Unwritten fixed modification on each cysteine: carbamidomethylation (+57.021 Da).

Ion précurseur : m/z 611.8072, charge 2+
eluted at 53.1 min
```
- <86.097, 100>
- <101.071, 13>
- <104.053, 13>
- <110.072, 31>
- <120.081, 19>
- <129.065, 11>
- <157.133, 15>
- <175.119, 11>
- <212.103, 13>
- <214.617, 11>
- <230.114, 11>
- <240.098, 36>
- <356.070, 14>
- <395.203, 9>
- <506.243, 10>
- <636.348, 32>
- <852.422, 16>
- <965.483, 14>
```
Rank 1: QELTDIQYGR [0.90]
Modified residues: none | Chemical formula: C52H83N15O19 | Share of listed intensity explained: 63% | Cleavages seen: 4 of 9 | Protein: branched-chain-amino-acid transaminase (DC432_04370, A0A2T7WU82) | Location: 346-355 | Neutral mass: 1221.600 Da
Interpreted peaks:
  86.097 immonium L/I
  101.071 a1
  175.119 y1
  230.114 a2
  240.098 b2-18
  395.203 y3
  506.243 y4-17
  636.348 y5
  852.422 y7

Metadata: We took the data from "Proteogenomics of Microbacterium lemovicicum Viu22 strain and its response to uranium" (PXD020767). This one is from Microbacterium sp. LEw-1055. Shotgun proteomics of the bacterium Microbacterium lemovicicum Viu22 exposed to 10 µM uranyl nitrate versus an untreated control, sampled at 30 min, 4 h and 24 h. Proteins were identified against a database derived from the strain's complete genome. Sample details: strain: Viu22. The peptides come from proteins digested with trypsin. Recorded on Q Exactive HF.